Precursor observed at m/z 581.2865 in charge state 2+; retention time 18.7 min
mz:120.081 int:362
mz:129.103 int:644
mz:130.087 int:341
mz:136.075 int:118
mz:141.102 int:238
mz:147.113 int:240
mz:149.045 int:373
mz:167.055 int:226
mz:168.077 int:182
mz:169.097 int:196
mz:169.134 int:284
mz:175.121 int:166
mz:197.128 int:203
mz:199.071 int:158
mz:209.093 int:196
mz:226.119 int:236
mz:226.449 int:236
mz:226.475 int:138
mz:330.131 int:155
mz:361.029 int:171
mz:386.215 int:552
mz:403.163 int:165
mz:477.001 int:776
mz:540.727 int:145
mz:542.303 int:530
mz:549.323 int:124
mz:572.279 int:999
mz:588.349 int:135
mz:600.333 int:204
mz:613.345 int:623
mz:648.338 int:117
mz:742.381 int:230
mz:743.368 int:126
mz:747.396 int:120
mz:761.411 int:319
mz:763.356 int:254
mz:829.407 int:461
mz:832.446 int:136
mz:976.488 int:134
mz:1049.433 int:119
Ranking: {"QGFSEAGVGPGR": "99%"}
Monoisotopic mass: 1160.5574 Da; Intensity explained: 40%; Cleavages seen: 7 of 11; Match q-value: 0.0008
Fragment matches: 120.081 is F immonium, 168.077 is b2-H2O, 175.121 is y1, 386.215 is y4, 403.163 is b4-NH3, 542.303 is y6, 572.279 is precursor-H2O 2+, 613.345 is y7, 742.381 is y8, 829.407 is y9, 976.488 is y10

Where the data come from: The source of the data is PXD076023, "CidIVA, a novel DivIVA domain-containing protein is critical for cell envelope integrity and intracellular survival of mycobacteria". The sample: organism: Mycobacterium smegmatis; material: cell lysate immunoprecipitate; treatment: anti-FLAG pull-down; time: 12 h growth. The digesting enzyme was trypsin. Fragmentation: HCD; instrument: orbitrap.